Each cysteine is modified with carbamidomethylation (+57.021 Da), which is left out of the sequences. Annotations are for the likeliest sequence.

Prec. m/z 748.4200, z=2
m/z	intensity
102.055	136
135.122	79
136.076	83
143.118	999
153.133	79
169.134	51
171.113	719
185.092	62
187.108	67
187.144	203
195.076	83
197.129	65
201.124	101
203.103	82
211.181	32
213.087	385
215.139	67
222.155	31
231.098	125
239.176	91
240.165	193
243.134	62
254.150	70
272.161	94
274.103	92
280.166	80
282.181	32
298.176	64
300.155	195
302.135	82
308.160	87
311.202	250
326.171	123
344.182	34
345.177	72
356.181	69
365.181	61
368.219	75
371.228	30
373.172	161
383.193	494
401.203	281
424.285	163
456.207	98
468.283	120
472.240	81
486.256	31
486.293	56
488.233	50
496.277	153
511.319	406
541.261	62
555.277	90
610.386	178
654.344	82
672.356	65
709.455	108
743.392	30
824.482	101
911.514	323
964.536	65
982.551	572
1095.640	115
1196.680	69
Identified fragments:
mz,ion
153.133,y1 +K[Label:13C(6)]
240.165,y2 +S
311.202,y3 +A
424.285,y4 +L
511.319,y5 +S
610.386,y6 +V
709.455,y7 +V
824.482,y8 +D
911.514,y9 +S
982.551,y10 +A
1095.640,y11 +I
1196.680,y12 +T
171.113,b2 +GL
300.155,b3 +E
401.203,b4 +T
672.356,b7 +IAS
135.122,y1-H2O
222.155,y2-H2O
964.536,y10-H2O
383.193,b4-H2O
496.277,b5-H2O
654.344,b7-H2O
143.118,a2
272.161,a3
187.108,internal-VS
187.144,internal-TI-CO
197.129,internal-TI-H2O
201.124,internal-SL
203.103,internal-ET-CO
213.087,internal-ET-H2O
215.139,internal-TI
231.098,internal-ET
243.134,internal-LE
274.103,internal-ASD
302.135,internal-SDV
326.171,internal-LET-H2O
344.182,internal-LET
371.228,internal-VSLA
373.172,internal-ASDV
102.055,immonium E
Top candidate: GLETIASDVVSLASK[Label:13C(6)]
Confidence: 99%
Elemental formula: C58[13C]6H112N16O24; Error: +1.2 ppm; Explained intensity: 82%; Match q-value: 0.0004; Residues whose order the peaks leave open: G1-L2

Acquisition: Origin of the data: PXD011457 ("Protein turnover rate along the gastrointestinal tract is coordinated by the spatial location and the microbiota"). Organism(s): Mus musculus. The sample: treatment: germ-free. Proteins were cut into peptides with trypsin. Fragment ions were generated by HCD.